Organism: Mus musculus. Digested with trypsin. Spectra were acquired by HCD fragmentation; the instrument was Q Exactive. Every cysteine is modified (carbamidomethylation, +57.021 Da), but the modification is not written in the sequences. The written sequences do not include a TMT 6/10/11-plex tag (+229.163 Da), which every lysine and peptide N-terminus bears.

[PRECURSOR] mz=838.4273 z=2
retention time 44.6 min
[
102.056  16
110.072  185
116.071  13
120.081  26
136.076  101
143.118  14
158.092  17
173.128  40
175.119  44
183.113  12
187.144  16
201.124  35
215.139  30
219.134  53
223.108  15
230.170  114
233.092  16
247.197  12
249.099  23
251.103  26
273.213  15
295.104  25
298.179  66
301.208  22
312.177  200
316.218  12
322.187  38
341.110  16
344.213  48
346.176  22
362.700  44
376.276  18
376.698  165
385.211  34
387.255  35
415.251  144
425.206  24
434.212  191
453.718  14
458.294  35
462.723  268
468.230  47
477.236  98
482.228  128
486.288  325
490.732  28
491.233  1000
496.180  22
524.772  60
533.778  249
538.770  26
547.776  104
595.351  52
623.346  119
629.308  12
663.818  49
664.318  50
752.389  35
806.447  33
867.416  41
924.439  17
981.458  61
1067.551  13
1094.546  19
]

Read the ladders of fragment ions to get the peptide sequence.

The precursor ion (m/z 838.4273, charge 2+) has a neutral mass of 1674.840 Da.

b series, read from the N-terminus, beginning at a proton (1.007):
b1 344.213: +343.206 = N with the terminal +229.16
b2 415.251: +71.038 = A
b3 486.288: +71.037 = A
b4 623.346: +137.058 = H
b5 752.389: +129.043 = E
b6 867.416: +115.027 = D
b7 924.439: +57.023 = G
b8 981.458: +57.019 = G
b9 1094.546: +113.088 = L/I
(MH+ - H2O) less the final b ion: 563.29 = a gap that this step does not resolve

Result: NAAHEDGGL(563.29 Da), incomplete where a mass is shown. Any L could be I.

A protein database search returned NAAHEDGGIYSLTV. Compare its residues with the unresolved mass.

563.29 = YSLTV (calculated 563.296)
Peptide mass: 1674.842 Da (calculated).

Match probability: 0.99
Explained peaks: [(219.13, "y2 +TV"), (344.21, "b1 +N"), (415.25, "b2 +A"), (486.29, "b3 +A"), (623.35, "b4 +H"), (752.39, "b5 +E"), (867.42, "b6 +D"), (924.44, "b7 +G"), (462.72, "b7^2+"), (981.46, "b8 +G"), (491.23, "b8^2+"), (1094.55, "b9 +I"), (547.78, "b9^2+"), (629.31, "b10^2+ +Y"), (201.12, "y2-18"), (453.72, "b7-18^2+"), (482.23, "b8-18^2+"), (538.77, "b9-18^2+"), (663.82, "b11-18^2+"), (316.22, "a1"), (387.26, "a2"), (458.29, "a3"), (595.35, "a4"), (187.14, "int(LT-28)"), (215.14, "int(LT)"), (223.11, "int(YS-28)"), (233.09, "int(YS-18)"), (251.10, "int(YS)"), (102.06, "imm E"), (110.07, "imm H"), (136.08, "imm Y"), (230.17, "tag ion"), (664.32, "b11-18^2+ isotope")]